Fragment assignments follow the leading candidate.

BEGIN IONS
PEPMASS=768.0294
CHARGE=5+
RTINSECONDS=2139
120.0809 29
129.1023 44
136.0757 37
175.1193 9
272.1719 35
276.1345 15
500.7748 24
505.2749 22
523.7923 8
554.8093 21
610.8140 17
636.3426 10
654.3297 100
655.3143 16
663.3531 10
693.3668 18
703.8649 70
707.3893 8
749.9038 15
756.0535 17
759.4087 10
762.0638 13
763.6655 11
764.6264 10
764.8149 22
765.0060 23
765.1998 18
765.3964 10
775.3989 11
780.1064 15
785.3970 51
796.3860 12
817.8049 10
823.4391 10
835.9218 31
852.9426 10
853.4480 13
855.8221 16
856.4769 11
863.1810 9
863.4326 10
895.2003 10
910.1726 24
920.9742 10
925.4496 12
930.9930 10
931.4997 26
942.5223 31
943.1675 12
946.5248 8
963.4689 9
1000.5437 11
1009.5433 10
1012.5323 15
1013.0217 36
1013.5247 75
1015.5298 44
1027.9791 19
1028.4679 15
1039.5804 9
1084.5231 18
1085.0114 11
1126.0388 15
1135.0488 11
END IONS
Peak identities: 175.1193 (y(1)); 775.3989 (y(7)); 1000.5437 (y(9)); 500.7748 (y(9)^2); 663.3531 (y(12)^2); 1039.5804 (y(19)^2); 780.1064 (y(21)^3); 817.8049 (y(22)^3); 855.8221 (y(23)^3); 910.1726 (y(24)^3); 1009.5433 (b(10)); 505.2749 (b(10)^2); 554.8093 (b(11)^2); 636.3426 (b(12)^2); 693.3668 (b(13)^2); 749.9038 (b(14)^2); 823.4391 (b(15)^2); 764.6264 (p-17^5); 120.0809 (F immonium); 136.0757 (Y immonium)
Top hit: LGDKRPAAEAVYNLFINATKKPLPVEPKEAVETAR, 90%
PTMs: none | Chemical formula: C173H283N47O51 | Calculated monoisotopic mass: 3835.0996 Da | Matched intensity: 25% | Bonds covered: 11 of 34 | Source protein: Tetratricopeptide TPR_2 repeat protein (Amuc_0544, B2UP12) | Order not fixed by the main ion series: L1-A10, N17-L23, P24-E26, P27-K28, E29-A34

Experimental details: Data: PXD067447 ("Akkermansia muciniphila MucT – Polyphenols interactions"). The sample was taken from Akkermansia muciniphila ATCC BAA-835. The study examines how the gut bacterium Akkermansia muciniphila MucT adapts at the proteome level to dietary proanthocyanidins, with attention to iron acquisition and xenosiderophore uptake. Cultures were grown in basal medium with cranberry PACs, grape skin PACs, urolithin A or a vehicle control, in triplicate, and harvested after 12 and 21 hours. Peptides were produced with trypsin as the protease. Run on Orbitrap Exploris 480, fragmented with HCD.